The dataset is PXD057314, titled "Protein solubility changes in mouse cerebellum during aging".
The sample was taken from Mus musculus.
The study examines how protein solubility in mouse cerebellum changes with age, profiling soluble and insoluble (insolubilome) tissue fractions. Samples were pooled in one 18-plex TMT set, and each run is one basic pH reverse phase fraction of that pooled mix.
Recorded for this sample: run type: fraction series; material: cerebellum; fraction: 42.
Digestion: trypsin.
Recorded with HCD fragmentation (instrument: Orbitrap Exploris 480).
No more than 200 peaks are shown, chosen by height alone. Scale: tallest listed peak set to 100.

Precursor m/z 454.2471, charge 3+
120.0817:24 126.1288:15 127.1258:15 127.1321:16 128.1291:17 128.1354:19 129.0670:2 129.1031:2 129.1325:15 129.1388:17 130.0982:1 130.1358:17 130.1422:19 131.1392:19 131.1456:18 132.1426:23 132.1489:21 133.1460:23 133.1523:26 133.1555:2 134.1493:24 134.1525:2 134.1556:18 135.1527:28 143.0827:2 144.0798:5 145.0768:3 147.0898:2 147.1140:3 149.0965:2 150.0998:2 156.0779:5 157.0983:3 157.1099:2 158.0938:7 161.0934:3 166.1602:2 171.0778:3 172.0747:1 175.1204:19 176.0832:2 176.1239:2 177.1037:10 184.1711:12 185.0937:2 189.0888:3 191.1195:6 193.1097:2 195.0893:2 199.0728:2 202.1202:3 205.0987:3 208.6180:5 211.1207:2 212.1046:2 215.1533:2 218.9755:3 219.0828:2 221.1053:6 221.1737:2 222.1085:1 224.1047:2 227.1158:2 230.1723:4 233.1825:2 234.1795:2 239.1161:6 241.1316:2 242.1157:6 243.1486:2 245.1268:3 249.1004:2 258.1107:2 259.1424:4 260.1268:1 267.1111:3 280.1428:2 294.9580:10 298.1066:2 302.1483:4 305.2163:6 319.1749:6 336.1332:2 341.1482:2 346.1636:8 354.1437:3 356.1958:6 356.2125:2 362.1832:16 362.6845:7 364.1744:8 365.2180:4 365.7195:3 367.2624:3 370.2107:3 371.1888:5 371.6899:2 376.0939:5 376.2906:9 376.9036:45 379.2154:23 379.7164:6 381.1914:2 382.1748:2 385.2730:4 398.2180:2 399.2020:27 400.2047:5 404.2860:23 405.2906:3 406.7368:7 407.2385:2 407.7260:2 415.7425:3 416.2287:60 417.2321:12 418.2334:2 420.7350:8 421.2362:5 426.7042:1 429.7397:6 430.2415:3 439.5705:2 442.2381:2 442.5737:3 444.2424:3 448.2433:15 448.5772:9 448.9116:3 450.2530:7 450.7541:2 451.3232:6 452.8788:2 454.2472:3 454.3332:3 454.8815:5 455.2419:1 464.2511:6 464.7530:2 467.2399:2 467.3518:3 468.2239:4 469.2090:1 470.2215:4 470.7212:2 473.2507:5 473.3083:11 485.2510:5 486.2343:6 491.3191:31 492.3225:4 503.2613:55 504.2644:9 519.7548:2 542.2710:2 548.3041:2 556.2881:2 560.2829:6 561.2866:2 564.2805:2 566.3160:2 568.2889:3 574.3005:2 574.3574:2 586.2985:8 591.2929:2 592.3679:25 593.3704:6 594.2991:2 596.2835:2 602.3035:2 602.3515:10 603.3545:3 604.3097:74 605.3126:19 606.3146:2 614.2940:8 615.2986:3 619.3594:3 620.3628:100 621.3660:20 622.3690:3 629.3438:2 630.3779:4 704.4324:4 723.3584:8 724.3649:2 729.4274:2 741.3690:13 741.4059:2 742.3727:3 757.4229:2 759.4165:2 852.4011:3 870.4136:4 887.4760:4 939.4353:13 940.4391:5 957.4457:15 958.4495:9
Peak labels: 126.1288 reporter ion; 127.1258 reporter ion; 127.1321 reporter ion; 128.1291 reporter ion; 128.1354 reporter ion; 129.1325 reporter ion; 129.1388 reporter ion; 130.1358 reporter ion; 130.1422 reporter ion; 131.1392 reporter ion; 131.1456 reporter ion; 132.1426 reporter ion; 132.1489 reporter ion; 133.1460 reporter ion; 133.1523 reporter ion; 133.1555 reporter ion; 134.1493 reporter ion; 134.1525 reporter ion; 134.1556 reporter ion; 135.1527 reporter ion; 157.0983 SP-28 internal; 157.1099 y(1)-18; 158.0938 y(1)-17; 161.0934 TS-28 internal; 171.0778 TS-18 internal; 175.1204 y(1); 176.1239 y(1) isotope; 185.0937 SP internal; 189.0888 TS internal; 208.6180 y(4)^2; 211.1207 HT-28 internal; 221.1053 HT-18 internal; 222.1085 HT-18 internal isotope; 224.1047 SPG-18 internal; 239.1161 HT internal; 242.1157 SPG internal; 245.1268 y(2)-17; 249.1004 EH-18 internal; 267.1111 EH internal; 302.1483 y(3)-17; 305.2163 intact tag; 319.1749 y(3); 336.1332 SEH-18 internal; 354.1437 SEH internal; 362.1832 y(7)-18^2; 362.6845 y(7)-18^2 isotope; 370.2107 b(4)-18^2; 371.1888 y(7)^2; 371.6899 y(7)^2 isotope; 376.2906 a(1); 379.2154 b(4)^2; 379.7164 b(4)^2 isotope; 398.2180 y(4)-18; 399.2020 y(4)-17; 400.2047 y(4)-17 isotope; 404.2860 b(1); 405.2906 b(1) isotope; 416.2287 y(4); 417.2321 y(4) isotope; 418.2334 y(4) 2nd isotope; 420.7350 b(5)-18^2; 421.2362 b(5)-18^2 isotope; 426.7042 y(8)-18^2; 429.7397 b(5)^2; 430.2415 b(5)^2 isotope; 448.2433 precursor-18^3; 448.5772 precursor-18^3 isotope; 448.9116 precursor-18^3 2nd isotope; 454.2472 precursor^3; 464.2511 b(6)-18^2; 464.7530 b(6)-18^2 isotope; 470.2215 y(9)-18^2; 470.7212 y(9)-18^2 isotope; 473.2507 b(6)^2; 473.3083 b(2)-18; 485.2510 y(5)-18; 486.2343 y(5)-17; 491.3191 b(2); 492.3225 b(2) isotope; 503.2613 y(5); 504.2644 y(5) isotope; 586.2985 y(6)-18; 592.3679 a(3); 593.3704 a(3) isotope; 602.3515 b(3)-18; 603.3545 b(3)-18 isotope; 604.3097 y(6); 605.3126 y(6) isotope; 606.3146 y(6) 2nd isotope; 620.3628 b(3); 621.3660 b(3) isotope; 622.3690 b(3) 2nd isotope; 723.3584 y(7)-18; 724.3649 y(7)-18 isotope; 729.4274 a(4); 741.3690 y(7); 742.3727 y(7) isotope; 757.4229 b(4); 852.4011 y(8)-18; 870.4136 y(8); 939.4353 y(9)-18; 940.4391 y(9)-18 isotope; 957.4457 y(9); 958.4495 y(9) isotope
Call: [+304.2071]-VSEHTSPGSR
Confidence: 0.99
Error: +9.3 ppm | Intensity explained: 77% | Protein match: Protocadherin gamma A11 (Pcdhga11, Q91XY8) | Residues: 142-151 | Organism: Mus musculus | Order not fixed by the main ion series: G8-S9